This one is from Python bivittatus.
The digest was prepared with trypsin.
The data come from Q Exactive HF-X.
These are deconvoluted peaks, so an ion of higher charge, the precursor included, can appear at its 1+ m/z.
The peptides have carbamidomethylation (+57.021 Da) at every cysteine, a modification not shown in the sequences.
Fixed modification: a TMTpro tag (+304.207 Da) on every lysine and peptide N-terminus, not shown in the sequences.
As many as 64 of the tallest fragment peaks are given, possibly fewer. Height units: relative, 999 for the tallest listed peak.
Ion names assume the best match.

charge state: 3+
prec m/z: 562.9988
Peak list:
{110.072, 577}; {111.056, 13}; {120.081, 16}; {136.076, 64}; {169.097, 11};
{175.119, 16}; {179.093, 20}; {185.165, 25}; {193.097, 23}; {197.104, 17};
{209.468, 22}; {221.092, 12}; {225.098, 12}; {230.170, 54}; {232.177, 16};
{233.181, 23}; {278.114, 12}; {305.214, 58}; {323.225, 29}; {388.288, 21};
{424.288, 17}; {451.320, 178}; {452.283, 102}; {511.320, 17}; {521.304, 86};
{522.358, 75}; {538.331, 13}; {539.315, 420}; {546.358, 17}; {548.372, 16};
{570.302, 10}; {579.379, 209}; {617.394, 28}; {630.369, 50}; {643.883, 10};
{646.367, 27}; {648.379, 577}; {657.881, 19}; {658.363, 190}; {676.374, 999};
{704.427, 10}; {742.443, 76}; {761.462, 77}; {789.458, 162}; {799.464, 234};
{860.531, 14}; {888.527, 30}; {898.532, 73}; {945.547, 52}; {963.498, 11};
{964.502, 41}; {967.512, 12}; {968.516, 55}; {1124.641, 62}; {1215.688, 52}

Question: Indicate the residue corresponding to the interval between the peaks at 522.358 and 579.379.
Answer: Gap 57.021: glycine (G), residue mass 57.021.

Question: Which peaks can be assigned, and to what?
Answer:
451.320: y1
522.358: y2
579.379: y3
742.443: y4
799.464: y5
898.532: y6
452.283: b1
539.315: b2
676.374: b3
789.458: b4
888.527: b5
945.547: b6
521.304: b2-H2O
658.363: b3-H2O
424.288: a1
511.320: a2
648.379: a3
761.462: a4
860.531: a5
193.097: int GY-CO
197.104: int SH-CO
221.092: int GY
225.098: int SH
278.114: int GYG
110.072: Imm-H
120.081: Imm-F
136.076: Imm-Y
305.214: intact tag

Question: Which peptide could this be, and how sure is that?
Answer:
#1 FSHLVGYGAK - 0.99

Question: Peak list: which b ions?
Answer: b1, b2, b3, b4, b5 and b6.